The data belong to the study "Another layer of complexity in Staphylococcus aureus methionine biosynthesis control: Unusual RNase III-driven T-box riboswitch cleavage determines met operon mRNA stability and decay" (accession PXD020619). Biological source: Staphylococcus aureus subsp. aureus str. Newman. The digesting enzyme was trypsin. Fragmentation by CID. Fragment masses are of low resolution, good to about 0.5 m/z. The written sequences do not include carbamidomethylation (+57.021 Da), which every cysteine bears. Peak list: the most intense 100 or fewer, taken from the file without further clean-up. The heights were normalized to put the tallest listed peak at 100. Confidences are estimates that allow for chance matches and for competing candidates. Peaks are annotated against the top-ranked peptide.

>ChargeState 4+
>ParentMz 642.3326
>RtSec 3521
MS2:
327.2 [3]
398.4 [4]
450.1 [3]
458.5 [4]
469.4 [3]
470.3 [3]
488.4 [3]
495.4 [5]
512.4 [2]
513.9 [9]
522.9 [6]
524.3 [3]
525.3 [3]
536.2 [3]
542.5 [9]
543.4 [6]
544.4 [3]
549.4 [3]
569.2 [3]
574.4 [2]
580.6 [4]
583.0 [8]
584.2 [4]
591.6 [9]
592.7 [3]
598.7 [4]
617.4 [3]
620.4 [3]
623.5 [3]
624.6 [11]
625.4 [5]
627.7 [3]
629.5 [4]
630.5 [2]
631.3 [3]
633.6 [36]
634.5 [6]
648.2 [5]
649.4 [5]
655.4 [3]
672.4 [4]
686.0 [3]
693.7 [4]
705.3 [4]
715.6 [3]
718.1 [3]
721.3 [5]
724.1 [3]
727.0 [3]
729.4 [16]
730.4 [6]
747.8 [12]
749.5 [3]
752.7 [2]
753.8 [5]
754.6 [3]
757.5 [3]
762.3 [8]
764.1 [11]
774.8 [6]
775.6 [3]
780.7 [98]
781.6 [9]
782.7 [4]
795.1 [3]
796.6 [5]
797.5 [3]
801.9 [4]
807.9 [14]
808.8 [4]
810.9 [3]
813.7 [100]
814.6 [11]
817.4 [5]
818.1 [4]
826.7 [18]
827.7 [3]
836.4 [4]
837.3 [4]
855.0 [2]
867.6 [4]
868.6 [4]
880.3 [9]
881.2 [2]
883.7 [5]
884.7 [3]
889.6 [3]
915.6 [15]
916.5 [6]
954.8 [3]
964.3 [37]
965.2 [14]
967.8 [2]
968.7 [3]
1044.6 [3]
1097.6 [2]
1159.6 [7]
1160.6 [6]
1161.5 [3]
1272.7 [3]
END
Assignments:
  672.4 y5
  729.4 y6 +G
  1044.6 y8 +EW
  1159.6 y9 +D
  1272.7 y10 +I
  807.9 y13^2 +TQI
  880.3 y15^2 +SG
  964.3 y17^2 +PA
  747.8 y20^3 +ANK
  780.7 y21^3 +V
  813.7 y22^3 +V
  327.2 b3 +KVV
  398.4 b4 +A
  512.4 b5 +N
  591.6 b12^2
  762.3 b15^2 +IID
  826.7 b16^2 +E
  764.1 b21^3
  915.6 y7 or y16^2
  730.4 y6 13C
  1160.6 y9 13C
Possible sequences:
1. KVVANKPASGTQIIDEWGEHQMK - near certain, 99%
Modified residues: none | Chemical formula: C112H180N32O35S | Precursor error: +0.1 ppm | Bonds covered: 16 of 22 | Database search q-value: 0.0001 | Protein's organism: Staphylococcus aureus | Observed mass: 2565.301 Da